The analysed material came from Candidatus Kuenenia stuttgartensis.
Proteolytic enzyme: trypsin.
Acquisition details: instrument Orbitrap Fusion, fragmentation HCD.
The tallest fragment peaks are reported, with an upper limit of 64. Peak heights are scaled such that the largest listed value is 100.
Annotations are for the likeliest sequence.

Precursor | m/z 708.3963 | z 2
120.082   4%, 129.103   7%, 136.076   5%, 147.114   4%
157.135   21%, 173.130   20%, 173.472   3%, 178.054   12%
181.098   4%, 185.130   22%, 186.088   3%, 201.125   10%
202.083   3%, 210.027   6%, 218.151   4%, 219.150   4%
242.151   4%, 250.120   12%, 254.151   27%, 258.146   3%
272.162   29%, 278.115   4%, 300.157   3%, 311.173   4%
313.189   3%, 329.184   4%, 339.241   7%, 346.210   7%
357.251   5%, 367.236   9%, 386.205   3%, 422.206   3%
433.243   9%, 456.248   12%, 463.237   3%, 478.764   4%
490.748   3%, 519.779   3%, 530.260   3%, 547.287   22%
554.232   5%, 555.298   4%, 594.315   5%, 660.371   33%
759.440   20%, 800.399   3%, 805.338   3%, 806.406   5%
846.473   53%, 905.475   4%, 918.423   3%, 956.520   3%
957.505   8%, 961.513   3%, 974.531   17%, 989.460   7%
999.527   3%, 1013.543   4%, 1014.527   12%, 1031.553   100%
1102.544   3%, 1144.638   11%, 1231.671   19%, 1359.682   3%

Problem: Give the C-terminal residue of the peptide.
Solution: Lysine, K.

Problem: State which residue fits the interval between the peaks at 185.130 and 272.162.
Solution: They sit 87.032 apart, and that matches serine (S) (residue mass 87.032).

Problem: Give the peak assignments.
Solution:
147.114,y1 +K
218.151,y2 +A
346.210,y4 +GA
433.243,y5 +S
547.287,y6 +N
660.371,y7 +I
759.440,y8 +V
846.473,y9 +S
974.531,y10 +Q
1031.553,y11 +G
1144.638,y12 +I
1231.671,y13 +S
185.130,b2 +AL
272.162,b3 +S
129.103,y1-H2O
201.125,y2-NH3
329.184,y4-NH3
530.260,y6-NH3
956.520,y10-H2O
957.505,y10-NH3
478.764,y10-H2O²⁺
1013.543,y11-H2O
1014.527,y11-NH3
254.151,b3-H2O
367.236,b4-H2O
157.135,a2
186.088,internal-GQ
202.083,internal-NS
258.146,internal-SIG
386.205,internal-SIGQ

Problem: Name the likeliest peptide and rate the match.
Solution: ALSIGQSVINSGAAK, confident, 99%

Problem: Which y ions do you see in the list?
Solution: y1, y2, y4, y5, y6, y7, y8, y9, y10, y11, y12 and y13.

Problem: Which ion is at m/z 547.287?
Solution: What appears at m/z 547.287 is y6, namely the last 6 residues (NSGAAK), charge 1+.

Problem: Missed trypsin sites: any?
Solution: Zero.

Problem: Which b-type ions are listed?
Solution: b2 and b3.